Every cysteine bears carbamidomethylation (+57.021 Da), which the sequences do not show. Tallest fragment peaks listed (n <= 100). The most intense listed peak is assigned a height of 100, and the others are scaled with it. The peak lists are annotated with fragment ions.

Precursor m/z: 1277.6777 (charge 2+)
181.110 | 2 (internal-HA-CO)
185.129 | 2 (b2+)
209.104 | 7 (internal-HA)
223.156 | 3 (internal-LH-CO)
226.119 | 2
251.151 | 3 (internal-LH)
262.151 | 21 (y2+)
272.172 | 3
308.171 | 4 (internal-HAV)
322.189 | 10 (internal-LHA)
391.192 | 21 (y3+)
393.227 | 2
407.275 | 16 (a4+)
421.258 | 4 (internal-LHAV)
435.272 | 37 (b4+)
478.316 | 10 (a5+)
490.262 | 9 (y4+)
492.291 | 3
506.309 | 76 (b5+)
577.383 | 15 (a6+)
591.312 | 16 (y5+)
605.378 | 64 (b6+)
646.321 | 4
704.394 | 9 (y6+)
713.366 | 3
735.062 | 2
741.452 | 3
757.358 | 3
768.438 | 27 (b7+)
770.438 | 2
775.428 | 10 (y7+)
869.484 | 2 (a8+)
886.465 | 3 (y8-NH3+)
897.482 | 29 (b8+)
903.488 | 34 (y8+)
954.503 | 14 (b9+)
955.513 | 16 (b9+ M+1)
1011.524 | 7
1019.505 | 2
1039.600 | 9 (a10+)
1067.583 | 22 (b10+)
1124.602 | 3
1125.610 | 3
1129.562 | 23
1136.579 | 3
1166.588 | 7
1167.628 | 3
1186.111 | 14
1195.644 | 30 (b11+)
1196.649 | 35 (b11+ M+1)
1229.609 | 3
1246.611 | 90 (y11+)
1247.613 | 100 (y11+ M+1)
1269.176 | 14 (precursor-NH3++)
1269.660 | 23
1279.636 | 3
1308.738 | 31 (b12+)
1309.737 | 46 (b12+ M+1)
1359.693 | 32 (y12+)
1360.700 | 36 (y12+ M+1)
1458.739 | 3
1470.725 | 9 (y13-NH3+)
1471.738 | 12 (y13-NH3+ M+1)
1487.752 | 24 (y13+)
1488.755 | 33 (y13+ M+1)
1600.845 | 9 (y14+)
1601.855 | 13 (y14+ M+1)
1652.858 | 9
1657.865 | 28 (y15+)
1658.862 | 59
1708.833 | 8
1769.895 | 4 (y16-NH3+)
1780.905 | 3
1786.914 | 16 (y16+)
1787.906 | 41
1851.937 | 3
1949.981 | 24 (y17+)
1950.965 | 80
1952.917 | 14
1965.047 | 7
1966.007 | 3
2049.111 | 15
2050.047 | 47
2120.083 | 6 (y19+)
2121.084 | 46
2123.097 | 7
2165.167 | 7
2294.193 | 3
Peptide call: AILHAVYEGLQLPMDQALTVESR - 0.90
Precursor mass error: +5.8 ppm
Neutral mass: 2553.341 Da
Order not fixed by the main ion series: A1-I2, L3-H4, P13-D15, S22-R23

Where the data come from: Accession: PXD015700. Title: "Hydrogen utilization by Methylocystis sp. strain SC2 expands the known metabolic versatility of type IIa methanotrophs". Sample from Methylocystis hydrogenophila. Proteins were cut into peptides with trypsin. Run on Q Exactive.